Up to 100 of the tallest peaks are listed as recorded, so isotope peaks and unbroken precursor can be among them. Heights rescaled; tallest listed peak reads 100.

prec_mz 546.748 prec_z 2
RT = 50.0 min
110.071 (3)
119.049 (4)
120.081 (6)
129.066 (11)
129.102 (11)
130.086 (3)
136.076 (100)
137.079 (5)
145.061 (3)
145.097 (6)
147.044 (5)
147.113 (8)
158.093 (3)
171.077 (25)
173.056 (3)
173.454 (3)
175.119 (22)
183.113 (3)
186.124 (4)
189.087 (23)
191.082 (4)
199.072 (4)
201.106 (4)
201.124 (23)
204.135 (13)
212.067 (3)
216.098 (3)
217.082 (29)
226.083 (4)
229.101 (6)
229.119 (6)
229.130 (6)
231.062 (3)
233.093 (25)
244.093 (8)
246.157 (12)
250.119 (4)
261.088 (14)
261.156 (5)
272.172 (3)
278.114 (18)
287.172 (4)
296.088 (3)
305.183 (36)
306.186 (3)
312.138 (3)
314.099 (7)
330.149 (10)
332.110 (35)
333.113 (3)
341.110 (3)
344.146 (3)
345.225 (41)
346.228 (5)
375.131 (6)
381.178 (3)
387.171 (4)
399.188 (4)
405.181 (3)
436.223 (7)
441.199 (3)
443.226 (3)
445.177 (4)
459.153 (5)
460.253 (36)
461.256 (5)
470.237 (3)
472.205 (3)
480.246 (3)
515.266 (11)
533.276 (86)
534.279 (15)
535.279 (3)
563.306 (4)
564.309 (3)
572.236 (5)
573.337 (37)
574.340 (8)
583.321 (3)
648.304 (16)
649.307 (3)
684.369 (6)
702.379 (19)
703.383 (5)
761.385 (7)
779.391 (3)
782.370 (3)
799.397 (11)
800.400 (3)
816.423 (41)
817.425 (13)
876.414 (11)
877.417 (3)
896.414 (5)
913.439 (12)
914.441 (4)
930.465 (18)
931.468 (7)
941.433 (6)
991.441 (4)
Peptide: TDDIDPMTGK
Confidence: 0.99
PTMs: none | Theoretical neutral mass: 1091.4805 Da | Backbone bonds with an ion: 9 of 9 | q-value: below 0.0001 | From protein: Outer membrane autotransporter barrel domain protein (HMPREF0397_0489, D5RBA4) | Measured neutral mass: 1091.481 Da
Interpreted peaks:
y1 +K: 147.113
y2 +G: 204.135
y3 +T: 305.183
y4 +M: 436.223
y5 +P: 533.276
y6 +D: 648.304
y7 +I: 761.385
y8 +D: 876.414
y9 +D: 991.441
b2 +TD: 217.082
b3 +D: 332.110
y1-H2O: 129.102
y1-NH3: 130.086
y2-H2O: 186.124
y3-H2O: 287.172
y5-H2O: 515.266
b2-H2O: 199.072
b3-H2O: 314.099
a2: 189.087
int. PMT-H2O: 312.138
int. PMT: 330.149
int. DDI: 344.146
int. PMTG: 387.171
int. DIDP: 441.199
int. DPMT: 445.177
y3 iso1: 306.186
b3 iso1: 333.113
y5 iso1: 534.279
y5 iso2: 535.279
y6 iso1: 649.307
y8 iso1: 877.417
Probably mixed in: YNNELDVAR (2+), giving y1 175.119, y2 246.157, b2 278.114, y3 345.225, y4 460.253, y5 573.337, y6 702.379, y7 816.423, y8 930.465

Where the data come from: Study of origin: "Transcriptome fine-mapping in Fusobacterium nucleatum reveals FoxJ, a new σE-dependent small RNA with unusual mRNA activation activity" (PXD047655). The sample comes from Fusobacterium nucleatum subsp. nucleatum ATCC 23726. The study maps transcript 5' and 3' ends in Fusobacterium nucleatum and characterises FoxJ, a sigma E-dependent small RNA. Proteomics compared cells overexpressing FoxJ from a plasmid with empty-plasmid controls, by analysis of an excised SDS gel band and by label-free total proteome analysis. Experimental condition: strain: ATCC 23726; material: cells; genome: NZ_CP028109.1. Peptides were produced with trypsin as the protease. Instrument and fragmentation method: Orbitrap Fusion, HCD.